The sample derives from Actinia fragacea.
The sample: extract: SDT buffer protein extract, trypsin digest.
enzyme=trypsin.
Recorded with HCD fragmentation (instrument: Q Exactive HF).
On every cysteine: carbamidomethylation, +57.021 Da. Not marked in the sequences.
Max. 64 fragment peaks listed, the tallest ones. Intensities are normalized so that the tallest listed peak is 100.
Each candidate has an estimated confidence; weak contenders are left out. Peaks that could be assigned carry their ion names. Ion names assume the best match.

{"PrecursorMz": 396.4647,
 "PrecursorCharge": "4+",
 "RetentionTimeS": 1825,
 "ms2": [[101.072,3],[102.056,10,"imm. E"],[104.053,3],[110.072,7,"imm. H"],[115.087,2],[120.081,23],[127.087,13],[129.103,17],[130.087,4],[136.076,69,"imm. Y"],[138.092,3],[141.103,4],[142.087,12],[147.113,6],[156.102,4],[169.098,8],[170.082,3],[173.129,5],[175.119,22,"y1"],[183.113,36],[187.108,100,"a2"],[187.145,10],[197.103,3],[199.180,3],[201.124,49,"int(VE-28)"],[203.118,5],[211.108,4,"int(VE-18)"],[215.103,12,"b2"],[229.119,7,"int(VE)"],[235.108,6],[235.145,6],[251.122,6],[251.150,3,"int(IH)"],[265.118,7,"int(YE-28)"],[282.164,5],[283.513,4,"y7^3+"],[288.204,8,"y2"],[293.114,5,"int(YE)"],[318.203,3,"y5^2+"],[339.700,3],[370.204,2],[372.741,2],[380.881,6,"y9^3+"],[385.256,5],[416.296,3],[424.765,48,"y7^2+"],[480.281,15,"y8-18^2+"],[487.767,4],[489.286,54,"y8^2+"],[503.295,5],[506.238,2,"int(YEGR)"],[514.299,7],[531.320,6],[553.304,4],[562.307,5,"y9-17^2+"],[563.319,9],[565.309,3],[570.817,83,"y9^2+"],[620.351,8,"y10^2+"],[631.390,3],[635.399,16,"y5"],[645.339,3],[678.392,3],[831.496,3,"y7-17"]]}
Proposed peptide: DVEVYEGRPIHIR - near certain, 99%
Mods: none | Chemical formula: C70H111N21O21 | Calculated mass: 1581.8263 Da | Mass error: +2.1 ppm | Matched intensity: 69% | Bonds covered: 8 of 12 | Neutral mass: 1581.830 Da | Residues whose order the peaks leave open: D1-V2, G7-R8, P9-H11